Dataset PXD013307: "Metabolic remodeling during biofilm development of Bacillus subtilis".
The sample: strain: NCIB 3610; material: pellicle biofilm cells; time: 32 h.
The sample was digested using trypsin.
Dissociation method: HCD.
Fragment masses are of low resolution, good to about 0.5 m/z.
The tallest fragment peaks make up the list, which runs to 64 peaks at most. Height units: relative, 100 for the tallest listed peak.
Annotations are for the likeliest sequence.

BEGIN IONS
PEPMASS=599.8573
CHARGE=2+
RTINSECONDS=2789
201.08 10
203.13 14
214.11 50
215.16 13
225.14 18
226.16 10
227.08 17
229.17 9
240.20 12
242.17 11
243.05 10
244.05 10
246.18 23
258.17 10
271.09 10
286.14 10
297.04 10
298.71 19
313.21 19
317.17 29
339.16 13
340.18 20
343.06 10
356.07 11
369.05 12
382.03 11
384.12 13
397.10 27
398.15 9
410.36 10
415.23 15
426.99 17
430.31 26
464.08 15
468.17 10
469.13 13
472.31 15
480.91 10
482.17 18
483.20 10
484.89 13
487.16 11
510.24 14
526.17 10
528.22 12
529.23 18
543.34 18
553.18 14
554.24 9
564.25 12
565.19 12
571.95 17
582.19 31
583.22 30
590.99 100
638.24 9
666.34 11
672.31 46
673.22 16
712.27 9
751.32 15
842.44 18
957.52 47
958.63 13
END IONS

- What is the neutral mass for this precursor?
  1197.700 Da, found by subtracting 1.00728 from the m/z and multiplying the difference by 2.

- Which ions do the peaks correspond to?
  - 246.18: y2
- 317.17: y3
- 430.31: y4
- 543.34: y5
- 672.31: y6
- 842.44: y8
- 957.52: y9
- 242.17: b2
- 225.14: b2-NH3
- 339.16: b3-H2O
- 340.18: b3-NH3
- 397.10: b4-NH3
- 510.24: b5-NH3
- 638.24: b6-H2O
- 751.32: b7-H2O
- 214.11: a2
- 590.99: p-H2O²⁺
- 398.15: b4-NH3 isotope
- 673.22: y6 isotope
- 958.63: y9 isotope

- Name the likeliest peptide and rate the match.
  QIDGIEIIAVK (prob. 99%)